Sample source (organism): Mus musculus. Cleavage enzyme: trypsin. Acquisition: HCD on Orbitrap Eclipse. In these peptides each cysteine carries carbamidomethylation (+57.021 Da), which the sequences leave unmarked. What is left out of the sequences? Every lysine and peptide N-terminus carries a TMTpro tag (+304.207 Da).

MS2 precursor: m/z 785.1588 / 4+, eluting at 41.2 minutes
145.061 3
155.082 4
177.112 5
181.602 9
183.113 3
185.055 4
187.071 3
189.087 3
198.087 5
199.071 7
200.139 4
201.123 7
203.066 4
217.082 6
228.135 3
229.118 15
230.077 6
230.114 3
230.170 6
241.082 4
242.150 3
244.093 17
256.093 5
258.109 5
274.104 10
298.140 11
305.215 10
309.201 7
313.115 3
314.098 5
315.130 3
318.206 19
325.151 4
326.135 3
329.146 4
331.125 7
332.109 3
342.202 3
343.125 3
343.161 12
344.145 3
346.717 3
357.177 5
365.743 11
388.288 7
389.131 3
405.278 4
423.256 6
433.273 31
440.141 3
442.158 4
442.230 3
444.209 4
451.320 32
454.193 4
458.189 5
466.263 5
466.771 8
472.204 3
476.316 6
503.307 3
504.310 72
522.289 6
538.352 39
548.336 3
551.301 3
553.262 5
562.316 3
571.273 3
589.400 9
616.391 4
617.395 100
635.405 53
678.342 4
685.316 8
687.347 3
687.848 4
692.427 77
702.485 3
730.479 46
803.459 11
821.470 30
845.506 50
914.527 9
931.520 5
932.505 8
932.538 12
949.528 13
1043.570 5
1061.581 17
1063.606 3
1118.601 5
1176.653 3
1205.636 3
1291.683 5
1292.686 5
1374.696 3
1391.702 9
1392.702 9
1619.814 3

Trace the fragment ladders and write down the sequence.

Precursor neutral mass is 3136.606 Da (m/z 785.1588, charge state 4+).

From the C-terminus, the y series, with water plus one proton (19.018) as its origin:
y1 451.320: +432.302 = K(+304.21)
y2 538.352: +87.032 = S
y3 635.405: +97.053 = P
y4 692.427: +57.022 = G
y5 821.470: +129.043 = E
y6 949.528: +128.058 = Q
y8 1176.653: +227.125 = possibly A + R, or L/I + N, or Q + V (order not shown)
y9 1291.683: +115.030 = D
Mass difference, last y ion to MH+: 1845.93 = unidentified residues

b series (read from the N-terminus; start 1.007, a proton):
b1 433.273: +432.266 = Q with the terminal +304.21
b2 504.310: +71.037 = A
b3 617.395: +113.085 = L/I
b4 730.479: +113.084 = L/I
b5 845.506: +115.027 = D
b6 932.538: +87.032 = S
b7 1061.581: +129.043 = E
b8 1118.601: +57.020 = G
b9 1205.636: +87.035 = S
b? 1391.702: +186.066 = possibly W, or A + D, or E + G (order not shown)
b? 1619.814: +228.112 = possibly D + L/I, or E + V, or M + P (order not shown)

The complement of y 1291.683 lies 227.12 from b 1619.814: possibly A + R, or L/I + N, or Q + V (order not shown)

So far the sequence reads QALLDSEGS<186.066><228.112><227.12>D<227.125>QEGPSK, with masses in place of the unread parts. Read L as L or I.

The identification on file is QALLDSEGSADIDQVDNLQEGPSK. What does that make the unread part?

186.066: AD, 186.064 by calculation
228.112: ID, 228.111 by calculation
227.12: QV, 227.127 by calculation
227.125: NL, 227.127 by calculation
Total: 3136.602 Da calculated, 3136.606 Da from the precursor.

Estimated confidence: firm
Peak labels: int GS (145.06); int GP (155.08); int DS-H2O (185.06); int EG (187.07); int SE-CO (189.09); int SE-H2O (199.07); int QV-CO (200.14); int LD-CO (201.12); int DS (203.07); int SE (217.08); int QV (228.14); int LD (229.12); int DN (230.08); int QE-CO (230.11); int LQ (242.15); int DQ (244.09); int SEG-H2O (256.09); int QE (258.11); int SEG (274.10); tag ion (305.22); y3-H2O++ (309.20); int DSE-H2O (314.10); int QEG (315.13); y3++ (318.21); int VDN (329.15); int GSAD (331.13); int DSE (332.11); int LLD (342.20); int DQV (343.16); int DID (344.15); y4++ (346.72); int IDQ (357.18); int DSEG (389.13); a1+ (405.28); b1+ (433.27); int VDNL (442.23); y1+ (451.32); int DQVD (458.19); y6-H2O++ (466.26); int DIDQ (472.20); a2+ (476.32); b2+ (504.31); y2+ (538.35); a3+ (589.40); b3+ (617.40); y3+ (635.41); y4+ (692.43); a4+ (702.49); b4+ (730.48); y5-H2O+ (803.46); y5+ (821.47); b5+ (845.51); b6-H2O+ (914.53); y6-H2O+ (931.52); y6-NH3+ (932.51); b6+ (932.54); y6+ (949.53); b7-H2O+ (1043.57); b7+ (1061.58); b8+ (1118.60); y8+ (1176.65); b9+ (1205.64); y9+ (1291.68); y9+ isotope (1292.69); b11+ (1391.70); b11+ isotope (1392.70); b13+ (1619.81)